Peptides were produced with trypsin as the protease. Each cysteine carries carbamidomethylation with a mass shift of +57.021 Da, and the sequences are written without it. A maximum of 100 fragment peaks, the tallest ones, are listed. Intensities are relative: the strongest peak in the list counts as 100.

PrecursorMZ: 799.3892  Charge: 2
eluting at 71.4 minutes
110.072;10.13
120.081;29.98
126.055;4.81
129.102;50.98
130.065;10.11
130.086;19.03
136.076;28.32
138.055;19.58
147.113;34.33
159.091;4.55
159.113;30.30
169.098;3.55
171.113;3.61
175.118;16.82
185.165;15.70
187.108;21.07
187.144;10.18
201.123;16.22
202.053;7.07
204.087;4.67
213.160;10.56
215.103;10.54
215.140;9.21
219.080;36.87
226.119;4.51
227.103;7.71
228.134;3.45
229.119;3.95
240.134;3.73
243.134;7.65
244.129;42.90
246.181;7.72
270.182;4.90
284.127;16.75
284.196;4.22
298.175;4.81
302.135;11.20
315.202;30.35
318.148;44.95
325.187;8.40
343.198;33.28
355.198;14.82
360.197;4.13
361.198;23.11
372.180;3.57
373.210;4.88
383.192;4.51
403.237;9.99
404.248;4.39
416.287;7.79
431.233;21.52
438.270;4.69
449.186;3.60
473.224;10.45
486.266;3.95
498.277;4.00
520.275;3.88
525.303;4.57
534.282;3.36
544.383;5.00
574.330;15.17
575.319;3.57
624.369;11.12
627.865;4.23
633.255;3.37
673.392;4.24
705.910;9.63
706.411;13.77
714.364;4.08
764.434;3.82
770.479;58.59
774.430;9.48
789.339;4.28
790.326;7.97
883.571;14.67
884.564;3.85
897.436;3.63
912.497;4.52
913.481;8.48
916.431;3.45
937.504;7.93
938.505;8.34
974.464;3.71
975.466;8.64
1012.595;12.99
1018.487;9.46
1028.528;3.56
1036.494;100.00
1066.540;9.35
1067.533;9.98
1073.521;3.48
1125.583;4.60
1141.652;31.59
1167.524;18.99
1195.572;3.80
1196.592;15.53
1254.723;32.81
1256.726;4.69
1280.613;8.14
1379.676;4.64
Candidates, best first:
* AM[Oxidation]VLMPGEGYEGVTK - fairly high, 90%
Modifications: oxidation on M2
Elemental formula: C69H112N16O23S2
Calculated mass: 1596.7528 Da
Share of listed intensity explained: 31%
Bond coverage: 6 of 14
Residues whose order the peaks leave open: A1-M2, P6-E11, G12-T14
Fragment assignments: y1-H2O at 129.10 | y1-NH3 at 130.09 | imm Y at 136.08 | y1 at 147.11 | b2 at 219.08 | b3 at 318.15 | M[Oxidation]VL internal at 360.20 | a4 at 403.24 | y4 at 404.25 | b4 at 431.23 | b5-CH4SO at 498.28 | PGEGYE internal at 633.26 | y10-H2O at 1018.49 | y10 at 1036.49 | y11 at 1167.52 | y12 at 1280.61 | y13 at 1379.68
Apparently also in the isolation window: FENAAEYTVGQEIK (2+), giving y6 at 673.39 | y7 at 774.43 | y8 at 937.50 | y9 at 1066.54